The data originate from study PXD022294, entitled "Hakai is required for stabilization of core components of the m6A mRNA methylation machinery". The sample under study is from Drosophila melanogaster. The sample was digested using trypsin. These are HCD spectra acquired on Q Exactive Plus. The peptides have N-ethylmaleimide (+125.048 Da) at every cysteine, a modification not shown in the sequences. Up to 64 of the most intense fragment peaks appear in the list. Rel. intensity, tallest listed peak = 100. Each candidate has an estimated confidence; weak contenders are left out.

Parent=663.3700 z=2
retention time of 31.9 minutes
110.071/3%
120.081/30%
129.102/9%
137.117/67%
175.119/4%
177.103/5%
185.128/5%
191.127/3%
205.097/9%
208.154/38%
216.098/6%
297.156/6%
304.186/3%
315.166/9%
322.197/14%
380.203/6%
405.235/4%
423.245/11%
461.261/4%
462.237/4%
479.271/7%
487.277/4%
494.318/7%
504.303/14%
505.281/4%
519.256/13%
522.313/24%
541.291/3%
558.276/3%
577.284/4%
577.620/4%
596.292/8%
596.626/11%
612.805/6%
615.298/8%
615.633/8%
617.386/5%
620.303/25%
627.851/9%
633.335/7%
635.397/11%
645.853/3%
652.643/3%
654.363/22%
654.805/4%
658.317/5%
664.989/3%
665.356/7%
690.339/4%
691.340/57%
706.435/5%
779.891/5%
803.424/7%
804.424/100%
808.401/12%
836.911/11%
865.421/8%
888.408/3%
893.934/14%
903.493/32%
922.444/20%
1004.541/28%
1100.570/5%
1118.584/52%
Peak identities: 185.128 is y1 +R[Label:13C(6)15N(4)], 462.237 is y4 +GYG, 519.256 is y5 +G, 620.303 is y6 +T, 691.340 is y7 +A, 804.424 is y8 +I, 903.493 is y9 +V, 1004.541 is y10 +T, 1118.584 is y11 +N, 627.851 is y12^2 +K[Label:13C(6)15N(2)], 208.154 is b2 +AK[Label:13C(6)15N(2)], 322.197 is b3 +N, 423.245 is b4 +T, 522.313 is b5 +V, 635.397 is b6 +I, 706.435 is b7 +A, 1100.570 is y11-H2O, 191.127 is b2-NH3, 304.186 is b3-H2O, 405.235 is b4-H2O, 504.303 is b5-H2O, 505.281 is b5-NH3, 617.386 is b6-H2O, 494.318 is a5, 654.363 is precursor-H2O^2, 216.098 is internal NT, 297.156 is internal NTV-H2O, 315.166 is internal NTV
Shortlist:
* AK[Label:13C(6)15N(2)]NTVIATGGYGR[Label:13C(6)15N(4)] (confident, 99%)
Elemental formula: C44[13C]12H94N12[15N]6O18
Calculated mass: 1324.7218 Da
Backbone bonds with an ion: 10 of 12
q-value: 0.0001
Protein's organism: Drosophila melanogaster
Neutral mass: 1324.725 Da